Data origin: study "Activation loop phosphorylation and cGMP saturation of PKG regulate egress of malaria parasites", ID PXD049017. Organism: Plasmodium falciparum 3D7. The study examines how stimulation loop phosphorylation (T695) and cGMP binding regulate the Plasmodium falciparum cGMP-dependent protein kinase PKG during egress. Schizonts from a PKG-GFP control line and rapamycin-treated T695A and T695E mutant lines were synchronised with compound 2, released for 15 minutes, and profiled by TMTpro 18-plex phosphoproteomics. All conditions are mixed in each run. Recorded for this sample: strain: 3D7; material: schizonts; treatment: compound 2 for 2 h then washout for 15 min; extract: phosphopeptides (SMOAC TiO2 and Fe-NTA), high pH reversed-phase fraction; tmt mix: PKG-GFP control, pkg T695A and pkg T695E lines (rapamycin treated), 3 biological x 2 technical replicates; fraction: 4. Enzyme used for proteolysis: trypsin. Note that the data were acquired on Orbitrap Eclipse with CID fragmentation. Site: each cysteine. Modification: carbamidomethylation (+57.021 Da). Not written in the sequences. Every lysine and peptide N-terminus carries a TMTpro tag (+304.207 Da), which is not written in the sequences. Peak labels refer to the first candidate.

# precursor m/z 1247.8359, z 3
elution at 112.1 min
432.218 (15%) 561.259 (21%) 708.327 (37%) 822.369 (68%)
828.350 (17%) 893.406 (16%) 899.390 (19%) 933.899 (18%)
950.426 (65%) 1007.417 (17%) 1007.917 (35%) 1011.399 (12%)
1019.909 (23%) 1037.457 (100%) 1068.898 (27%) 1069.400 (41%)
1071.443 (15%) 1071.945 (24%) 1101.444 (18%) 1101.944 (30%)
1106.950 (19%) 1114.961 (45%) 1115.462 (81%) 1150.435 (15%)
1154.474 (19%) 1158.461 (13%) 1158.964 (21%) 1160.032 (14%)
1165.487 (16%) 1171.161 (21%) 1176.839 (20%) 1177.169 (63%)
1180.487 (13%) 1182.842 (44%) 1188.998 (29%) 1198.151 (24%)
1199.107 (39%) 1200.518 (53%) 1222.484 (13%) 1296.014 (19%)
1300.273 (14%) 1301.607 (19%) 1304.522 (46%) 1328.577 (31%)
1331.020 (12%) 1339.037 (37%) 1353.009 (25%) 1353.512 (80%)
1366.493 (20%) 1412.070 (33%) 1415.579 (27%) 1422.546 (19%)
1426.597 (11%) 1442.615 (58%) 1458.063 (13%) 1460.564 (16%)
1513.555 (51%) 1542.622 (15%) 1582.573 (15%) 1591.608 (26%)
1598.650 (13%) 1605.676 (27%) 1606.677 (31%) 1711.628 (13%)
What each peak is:
- 432.218: y3 +QER
- 561.259: y4 +E
- 708.327: y5 +F
- 822.369: y6 +N
- 893.406: y7 +A
- 950.426: y8 +G
- 1037.457: y9 +S
- 1200.518: y10 +Y
- 1328.577: y11 +Q
- 1442.615: y12 +N
- 1605.676: y13 +Y
- 933.899: y15^2 +NF
- 1007.417: y16^2 +M(+15.99)
- 1071.443: y17^2 +Q
- 1114.961: y18^2 +S
- 828.350: b4
- 899.390: b5 +A
- 1366.493: b9
- 1513.555: b10 +F
- 1154.474: b8-98
- 1415.579: b10-98
- 1582.573: b11-18
- 1711.628: b12-17
- 1007.917: y16^2 M+1
- 1071.945: y17^2 M+1
- 1115.462: y18^2 M+1
- 1606.677: y13 M+1
Match: S(+79.97)QNNAS(+79.97)GENFSQM(+15.99)NFYNQYSGANFEQER
Reliability: firm
Monoisotopic mass: 3740.4837 Da; Intensity explained: 51%; Backbone bonds with an ion: 18 of 27; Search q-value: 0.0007; Taxon: Plasmodium falciparum; Stretches of unproven order: S1-N4, S6-N9, N14-F15, Q26-R28